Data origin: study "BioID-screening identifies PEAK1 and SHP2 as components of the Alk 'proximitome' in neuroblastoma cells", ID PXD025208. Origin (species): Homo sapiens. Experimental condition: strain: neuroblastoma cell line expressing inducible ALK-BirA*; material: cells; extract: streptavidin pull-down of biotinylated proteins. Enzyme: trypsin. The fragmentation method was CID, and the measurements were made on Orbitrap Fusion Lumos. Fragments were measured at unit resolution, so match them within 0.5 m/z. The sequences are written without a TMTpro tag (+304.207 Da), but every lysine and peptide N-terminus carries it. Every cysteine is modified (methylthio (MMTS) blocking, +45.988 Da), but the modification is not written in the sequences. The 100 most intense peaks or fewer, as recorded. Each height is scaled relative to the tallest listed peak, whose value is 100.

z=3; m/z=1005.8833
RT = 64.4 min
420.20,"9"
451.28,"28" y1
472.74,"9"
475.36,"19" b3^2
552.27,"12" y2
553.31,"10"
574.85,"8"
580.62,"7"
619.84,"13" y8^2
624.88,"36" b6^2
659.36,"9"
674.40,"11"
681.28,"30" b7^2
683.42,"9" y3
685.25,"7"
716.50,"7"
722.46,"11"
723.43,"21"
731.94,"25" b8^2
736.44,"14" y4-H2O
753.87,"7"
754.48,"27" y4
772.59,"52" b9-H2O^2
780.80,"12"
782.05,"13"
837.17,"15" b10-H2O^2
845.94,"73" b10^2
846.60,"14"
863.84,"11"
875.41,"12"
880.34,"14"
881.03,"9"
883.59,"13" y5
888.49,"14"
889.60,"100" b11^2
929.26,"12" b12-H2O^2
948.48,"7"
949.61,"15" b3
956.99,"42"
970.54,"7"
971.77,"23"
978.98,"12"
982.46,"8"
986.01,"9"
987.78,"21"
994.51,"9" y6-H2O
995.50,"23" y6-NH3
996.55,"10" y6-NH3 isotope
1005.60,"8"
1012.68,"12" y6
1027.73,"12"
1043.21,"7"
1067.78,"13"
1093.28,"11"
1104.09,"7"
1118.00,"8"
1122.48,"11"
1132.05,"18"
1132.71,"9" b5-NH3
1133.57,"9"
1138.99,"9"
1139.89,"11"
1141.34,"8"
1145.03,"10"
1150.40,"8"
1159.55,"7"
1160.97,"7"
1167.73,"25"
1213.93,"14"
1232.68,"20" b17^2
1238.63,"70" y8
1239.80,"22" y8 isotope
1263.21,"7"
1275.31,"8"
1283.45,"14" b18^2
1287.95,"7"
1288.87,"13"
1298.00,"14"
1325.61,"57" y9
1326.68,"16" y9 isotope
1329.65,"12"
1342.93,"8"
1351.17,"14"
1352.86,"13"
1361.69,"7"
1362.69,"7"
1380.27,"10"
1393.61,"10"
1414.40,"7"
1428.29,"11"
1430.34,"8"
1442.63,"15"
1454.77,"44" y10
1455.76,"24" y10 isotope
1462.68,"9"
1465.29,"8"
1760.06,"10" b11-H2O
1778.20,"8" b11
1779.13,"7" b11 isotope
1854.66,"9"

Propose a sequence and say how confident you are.
KPDAEVLTVESPEEEAMTK, confident, 99%

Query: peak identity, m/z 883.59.
m/z 883.59 is assigned as y5, that is, the last 5 residues (EAMTK), charge 1+.

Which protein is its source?
Protein AHNAK2 (AHNAK2, Q8IVF2), residues 5165 to 5183.

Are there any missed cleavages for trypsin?
Count: 0.

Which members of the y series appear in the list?
y1, y2, y3, y4, y5, y6, y8, y9 and y10.